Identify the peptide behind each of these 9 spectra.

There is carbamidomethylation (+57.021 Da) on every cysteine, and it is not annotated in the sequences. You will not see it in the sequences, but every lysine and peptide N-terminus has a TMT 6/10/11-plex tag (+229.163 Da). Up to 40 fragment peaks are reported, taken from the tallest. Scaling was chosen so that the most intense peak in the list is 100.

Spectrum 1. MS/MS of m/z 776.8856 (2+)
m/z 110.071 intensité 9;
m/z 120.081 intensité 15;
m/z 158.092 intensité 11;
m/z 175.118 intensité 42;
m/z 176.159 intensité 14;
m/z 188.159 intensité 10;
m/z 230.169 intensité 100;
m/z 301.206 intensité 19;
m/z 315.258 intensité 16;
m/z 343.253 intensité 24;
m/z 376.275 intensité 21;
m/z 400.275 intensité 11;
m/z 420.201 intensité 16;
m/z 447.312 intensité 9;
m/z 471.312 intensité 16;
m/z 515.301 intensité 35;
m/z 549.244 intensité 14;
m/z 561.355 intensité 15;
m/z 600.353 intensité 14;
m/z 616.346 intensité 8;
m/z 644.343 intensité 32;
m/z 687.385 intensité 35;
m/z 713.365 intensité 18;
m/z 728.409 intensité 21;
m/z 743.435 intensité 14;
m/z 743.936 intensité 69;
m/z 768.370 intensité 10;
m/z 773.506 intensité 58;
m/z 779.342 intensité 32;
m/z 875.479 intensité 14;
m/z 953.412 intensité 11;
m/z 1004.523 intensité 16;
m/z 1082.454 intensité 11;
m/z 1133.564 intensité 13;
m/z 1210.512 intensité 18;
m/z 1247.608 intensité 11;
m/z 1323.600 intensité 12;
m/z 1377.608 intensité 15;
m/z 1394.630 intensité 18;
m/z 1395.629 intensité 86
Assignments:
230.17  cleaved tag
175.12  y1
343.25  b1
728.41  b4
1210.51  y9
1004.52  b6
471.31  b2
420.20  y3
315.26  a1
120.08  imm. F
549.24  y4
600.35  b3
875.48  b5
1133.56  b7
953.41  y7
1247.61  b8
1082.45  y8
158.09  y1-NH3
768.37  p-NH3++
What it could be:
  LQEQFEENMR: 99%

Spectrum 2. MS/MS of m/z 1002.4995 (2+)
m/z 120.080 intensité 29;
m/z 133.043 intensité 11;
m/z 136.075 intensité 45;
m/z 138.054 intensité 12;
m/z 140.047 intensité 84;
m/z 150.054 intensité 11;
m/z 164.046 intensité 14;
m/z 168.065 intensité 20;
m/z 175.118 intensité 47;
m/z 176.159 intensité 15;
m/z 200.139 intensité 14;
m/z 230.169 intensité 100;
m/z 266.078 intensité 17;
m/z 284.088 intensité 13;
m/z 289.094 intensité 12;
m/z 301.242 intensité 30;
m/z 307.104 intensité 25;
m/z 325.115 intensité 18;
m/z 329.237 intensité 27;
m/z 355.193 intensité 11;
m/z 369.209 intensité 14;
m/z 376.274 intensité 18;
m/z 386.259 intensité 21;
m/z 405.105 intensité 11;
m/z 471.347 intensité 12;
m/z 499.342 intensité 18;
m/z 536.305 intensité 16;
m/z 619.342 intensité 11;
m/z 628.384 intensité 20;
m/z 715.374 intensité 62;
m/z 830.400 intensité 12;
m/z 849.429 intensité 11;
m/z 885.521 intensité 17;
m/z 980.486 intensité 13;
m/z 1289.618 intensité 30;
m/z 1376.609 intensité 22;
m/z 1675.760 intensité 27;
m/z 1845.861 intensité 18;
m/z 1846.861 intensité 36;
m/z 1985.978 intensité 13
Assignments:
230.17  cleaved tag
715.37  y5
175.12  y1
136.08  imm. Y
301.24  a1
1289.62  b10
329.24  b1
1675.76  y14
1376.61  y11
386.26  b2
628.38  b4
499.34  b3
885.52  b7
471.35  a3
830.40  y6
133.04  imm. C(cam)
405.11  CED internal
What it could be:
  VGLEGTVCEDYYTIR: 99%

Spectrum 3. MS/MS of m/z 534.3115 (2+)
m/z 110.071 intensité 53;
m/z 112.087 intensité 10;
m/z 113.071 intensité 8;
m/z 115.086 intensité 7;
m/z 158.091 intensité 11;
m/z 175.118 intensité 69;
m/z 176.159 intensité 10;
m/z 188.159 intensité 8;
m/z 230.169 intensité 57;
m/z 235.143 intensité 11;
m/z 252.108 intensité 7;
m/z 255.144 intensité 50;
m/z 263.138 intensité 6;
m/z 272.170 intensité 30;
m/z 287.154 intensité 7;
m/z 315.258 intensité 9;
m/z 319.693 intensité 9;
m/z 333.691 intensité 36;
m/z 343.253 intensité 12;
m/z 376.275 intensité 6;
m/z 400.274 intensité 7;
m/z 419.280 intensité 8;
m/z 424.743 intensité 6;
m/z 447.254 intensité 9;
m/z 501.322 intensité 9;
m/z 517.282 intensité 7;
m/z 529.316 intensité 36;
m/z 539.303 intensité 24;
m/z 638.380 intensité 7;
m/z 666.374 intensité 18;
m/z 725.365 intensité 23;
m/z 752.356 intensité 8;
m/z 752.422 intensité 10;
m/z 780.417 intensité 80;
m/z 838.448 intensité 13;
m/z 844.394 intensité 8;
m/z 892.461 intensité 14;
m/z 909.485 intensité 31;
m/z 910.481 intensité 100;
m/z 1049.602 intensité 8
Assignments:
780.42  b5
175.12  y1
230.17  cleaved tag
110.07  imm. H
333.69  b4++
529.32  b3
539.30  y4
725.37  y6
666.37  b4
343.25  b1
158.09  y1-NH3
752.42  a5
112.09  imm. R-NH3
315.26  a1
447.25  b6++
501.32  a3
252.11  HN internal
400.27  b2
638.38  a4
What it could be:
  LGEHNLR: 98%

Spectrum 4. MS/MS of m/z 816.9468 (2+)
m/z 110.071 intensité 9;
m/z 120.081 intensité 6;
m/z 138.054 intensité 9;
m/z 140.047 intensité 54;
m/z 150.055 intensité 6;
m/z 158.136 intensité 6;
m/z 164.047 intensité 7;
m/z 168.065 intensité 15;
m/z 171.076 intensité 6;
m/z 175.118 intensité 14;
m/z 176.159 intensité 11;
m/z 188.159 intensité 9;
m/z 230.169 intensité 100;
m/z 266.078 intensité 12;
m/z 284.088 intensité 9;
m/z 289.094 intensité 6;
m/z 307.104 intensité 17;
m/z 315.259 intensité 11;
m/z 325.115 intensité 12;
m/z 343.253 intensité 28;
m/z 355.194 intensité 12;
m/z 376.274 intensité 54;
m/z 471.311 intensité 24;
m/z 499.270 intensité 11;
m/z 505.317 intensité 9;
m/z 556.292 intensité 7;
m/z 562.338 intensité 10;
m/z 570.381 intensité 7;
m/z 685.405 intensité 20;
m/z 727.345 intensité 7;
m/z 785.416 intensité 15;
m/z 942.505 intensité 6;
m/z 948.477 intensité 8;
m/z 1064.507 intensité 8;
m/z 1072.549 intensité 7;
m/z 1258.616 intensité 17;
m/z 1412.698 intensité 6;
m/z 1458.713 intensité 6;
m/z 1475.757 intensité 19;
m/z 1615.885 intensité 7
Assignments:
230.17  cleaved tag
376.27  y1
343.25  b1
471.31  b2
685.41  b4
315.26  a1
562.34  y3
948.48  y6
570.38  b3
942.51  b6
What it could be:
  LQVDQEEADK: 99%

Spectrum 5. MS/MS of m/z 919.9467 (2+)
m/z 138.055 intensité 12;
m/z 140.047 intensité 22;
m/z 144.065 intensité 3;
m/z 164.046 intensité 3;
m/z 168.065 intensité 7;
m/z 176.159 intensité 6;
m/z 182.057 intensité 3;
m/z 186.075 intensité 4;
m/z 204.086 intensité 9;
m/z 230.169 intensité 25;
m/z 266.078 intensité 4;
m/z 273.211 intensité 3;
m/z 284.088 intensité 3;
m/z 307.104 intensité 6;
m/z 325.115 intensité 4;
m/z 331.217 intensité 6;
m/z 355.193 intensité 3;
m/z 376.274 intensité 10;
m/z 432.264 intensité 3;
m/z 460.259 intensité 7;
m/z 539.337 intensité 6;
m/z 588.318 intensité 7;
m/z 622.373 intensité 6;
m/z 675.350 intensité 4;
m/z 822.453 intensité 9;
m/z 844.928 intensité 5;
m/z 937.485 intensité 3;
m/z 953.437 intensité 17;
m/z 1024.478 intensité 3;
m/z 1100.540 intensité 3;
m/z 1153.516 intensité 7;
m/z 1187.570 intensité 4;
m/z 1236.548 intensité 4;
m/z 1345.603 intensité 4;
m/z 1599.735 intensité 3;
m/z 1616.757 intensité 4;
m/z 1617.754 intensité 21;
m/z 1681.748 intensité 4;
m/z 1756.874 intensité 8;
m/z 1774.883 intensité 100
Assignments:
230.17  cleaved tag
953.44  b6
376.27  y1
822.45  y5-CH4SO
588.32  b3
460.26  b2
1153.52  b8
331.22  b1
622.37  y3-CH4SO
539.34  y2
1187.57  y8-CH4SO
675.35  b4
1236.55  b9-CH4SO
937.49  y6-CH4SO
1024.48  b7
1100.54  y7-CH4SO
432.26  a2
What it could be:
  TEQSYDAEM[Oxidation]YK: 99%

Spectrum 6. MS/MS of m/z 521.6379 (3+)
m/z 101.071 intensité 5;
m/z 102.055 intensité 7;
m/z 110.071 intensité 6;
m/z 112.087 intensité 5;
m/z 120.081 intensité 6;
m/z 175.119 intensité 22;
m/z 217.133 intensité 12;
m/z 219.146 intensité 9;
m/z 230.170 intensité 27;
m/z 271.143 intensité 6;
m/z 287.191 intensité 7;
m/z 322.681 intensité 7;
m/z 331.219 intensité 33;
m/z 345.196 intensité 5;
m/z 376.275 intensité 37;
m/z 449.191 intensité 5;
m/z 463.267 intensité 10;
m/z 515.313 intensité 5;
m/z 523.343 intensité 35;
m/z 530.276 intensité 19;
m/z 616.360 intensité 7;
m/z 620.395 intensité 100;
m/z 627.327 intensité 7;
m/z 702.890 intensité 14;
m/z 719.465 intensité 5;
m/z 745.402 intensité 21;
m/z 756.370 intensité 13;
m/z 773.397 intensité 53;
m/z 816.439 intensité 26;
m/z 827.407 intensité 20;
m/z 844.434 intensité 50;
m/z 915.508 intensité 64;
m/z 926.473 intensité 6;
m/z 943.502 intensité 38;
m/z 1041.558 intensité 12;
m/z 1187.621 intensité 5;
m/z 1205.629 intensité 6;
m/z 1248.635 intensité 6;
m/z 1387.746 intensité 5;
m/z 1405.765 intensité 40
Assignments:
620.40  y3
915.51  a6
773.40  b4
844.43  b5
943.50  b6
376.28  y1
523.34  y2
331.22  a1
230.17  cleaved tag
816.44  a5
745.40  a4
827.41  b5-NH3
756.37  b4-NH3
102.06  imm. E
616.36  a3
322.68  b3++
627.33  b3-NH3
120.08  imm. F
926.47  b6-NH3
515.31  b2
112.09  imm. R-NH3
1187.62  b8
719.47  y4
What it could be:
  EREEAVPFK: 98%

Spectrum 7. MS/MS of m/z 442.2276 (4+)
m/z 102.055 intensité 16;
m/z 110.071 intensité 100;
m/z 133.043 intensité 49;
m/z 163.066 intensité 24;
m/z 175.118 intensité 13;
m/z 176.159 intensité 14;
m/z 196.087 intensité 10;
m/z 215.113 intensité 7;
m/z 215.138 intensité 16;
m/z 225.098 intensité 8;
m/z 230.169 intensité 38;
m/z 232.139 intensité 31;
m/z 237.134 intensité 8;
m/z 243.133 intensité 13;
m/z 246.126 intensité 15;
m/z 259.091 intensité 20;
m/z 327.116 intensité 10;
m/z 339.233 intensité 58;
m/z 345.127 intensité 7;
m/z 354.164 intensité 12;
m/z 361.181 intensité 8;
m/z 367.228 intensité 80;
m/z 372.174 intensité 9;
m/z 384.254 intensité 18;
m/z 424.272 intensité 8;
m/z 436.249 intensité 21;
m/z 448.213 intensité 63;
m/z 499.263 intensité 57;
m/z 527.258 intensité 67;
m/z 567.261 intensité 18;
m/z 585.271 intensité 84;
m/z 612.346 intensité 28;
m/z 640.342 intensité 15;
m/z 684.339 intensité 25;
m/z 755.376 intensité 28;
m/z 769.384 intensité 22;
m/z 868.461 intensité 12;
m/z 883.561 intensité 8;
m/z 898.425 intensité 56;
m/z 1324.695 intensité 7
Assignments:
110.07  imm. H
585.27  y5
367.23  b1
527.26  b2
448.21  y4
339.23  a1
898.43  b5
133.04  imm. C(cam)
230.17  cleaved tag
232.14  y2
612.35  a3
755.38  y7
684.34  y6
769.38  b4
259.09  EE internal
567.26  y5-H2O
102.06  imm. E
215.14  LE-CO internal
640.34  b3
243.13  LE internal
175.12  y1
354.16  LEE-H2O internal
868.46  y8
372.17  LEE internal
361.18  y3
237.13  VH internal
225.10  HS internal
215.11  y2-NH3
What it could be:
  HCLEELAVHSEGR: 99%

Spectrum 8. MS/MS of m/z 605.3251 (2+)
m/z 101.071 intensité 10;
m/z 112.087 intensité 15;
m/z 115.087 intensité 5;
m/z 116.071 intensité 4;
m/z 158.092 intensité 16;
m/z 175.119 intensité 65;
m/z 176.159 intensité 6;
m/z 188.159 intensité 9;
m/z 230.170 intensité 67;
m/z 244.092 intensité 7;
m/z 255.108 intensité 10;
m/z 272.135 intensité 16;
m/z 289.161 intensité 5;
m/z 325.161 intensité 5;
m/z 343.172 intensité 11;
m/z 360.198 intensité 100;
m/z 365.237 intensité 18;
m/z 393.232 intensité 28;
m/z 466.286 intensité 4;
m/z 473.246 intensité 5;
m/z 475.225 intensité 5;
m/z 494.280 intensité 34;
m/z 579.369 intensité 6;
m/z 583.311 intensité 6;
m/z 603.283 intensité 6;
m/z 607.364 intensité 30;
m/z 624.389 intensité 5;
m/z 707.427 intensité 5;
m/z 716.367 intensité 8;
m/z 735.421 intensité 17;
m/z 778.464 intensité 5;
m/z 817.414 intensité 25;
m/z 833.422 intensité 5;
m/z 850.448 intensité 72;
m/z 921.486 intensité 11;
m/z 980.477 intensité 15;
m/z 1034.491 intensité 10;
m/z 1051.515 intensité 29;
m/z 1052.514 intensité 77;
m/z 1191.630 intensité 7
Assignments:
360.20  y3
850.45  b5
230.17  cleaved tag
175.12  y1
494.28  b2
607.36  b3
393.23  b1
817.41  y7
365.24  a1
735.42  b4
272.14  y2-NH3
158.09  y1-NH3
112.09  imm. R-NH3
921.49  b6
343.17  y3-NH3
101.07  imm. Q
716.37  y6
244.09  QD internal
603.28  y5
579.37  a3
475.23  y4
833.42  b5-NH3
289.16  y2
707.43  a4
466.29  a2
What it could be:
  YTLQDANR: 99%

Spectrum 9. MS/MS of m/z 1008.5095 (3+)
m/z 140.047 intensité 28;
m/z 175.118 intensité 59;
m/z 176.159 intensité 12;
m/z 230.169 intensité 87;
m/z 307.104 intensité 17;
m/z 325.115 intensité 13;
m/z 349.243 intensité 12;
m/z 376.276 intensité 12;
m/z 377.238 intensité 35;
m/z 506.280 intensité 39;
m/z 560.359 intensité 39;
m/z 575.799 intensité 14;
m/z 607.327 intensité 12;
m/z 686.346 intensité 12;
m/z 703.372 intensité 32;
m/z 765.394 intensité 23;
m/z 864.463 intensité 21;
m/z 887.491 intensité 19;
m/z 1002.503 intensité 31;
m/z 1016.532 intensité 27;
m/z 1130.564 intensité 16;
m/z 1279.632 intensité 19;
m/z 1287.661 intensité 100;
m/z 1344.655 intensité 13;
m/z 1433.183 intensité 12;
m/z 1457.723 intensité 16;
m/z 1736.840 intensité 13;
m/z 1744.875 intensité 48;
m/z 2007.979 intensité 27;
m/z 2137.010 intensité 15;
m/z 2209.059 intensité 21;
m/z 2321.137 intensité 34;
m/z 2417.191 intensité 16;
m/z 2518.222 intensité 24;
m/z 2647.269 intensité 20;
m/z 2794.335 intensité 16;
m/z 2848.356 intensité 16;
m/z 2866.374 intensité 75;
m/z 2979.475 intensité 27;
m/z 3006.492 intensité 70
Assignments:
1287.66  y12
230.17  cleaved tag
175.12  y1
1744.88  y17
506.28  b2
377.24  b1
2321.14  b20
703.37  y7
1002.50  p-H2O+++
2007.98  b17
1016.53  y10
2518.22  y25
765.39  b5
864.46  b6
2647.27  y26
1279.63  b10
887.49  y9
2417.19  y24
2137.01  b18
1736.84  b15
349.24  a1
607.33  b3
686.35  y7-NH3
What it could be:
  FETGTVTNAEGSVVDRDEALPTTGTAR: 90%

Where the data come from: Sample: Nematostella vectensis. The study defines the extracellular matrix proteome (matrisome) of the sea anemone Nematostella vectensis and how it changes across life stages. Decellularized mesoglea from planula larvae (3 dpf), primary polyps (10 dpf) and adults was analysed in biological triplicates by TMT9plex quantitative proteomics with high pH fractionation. The digest was prepared with trypsin. The spectra were recorded on Q Exactive.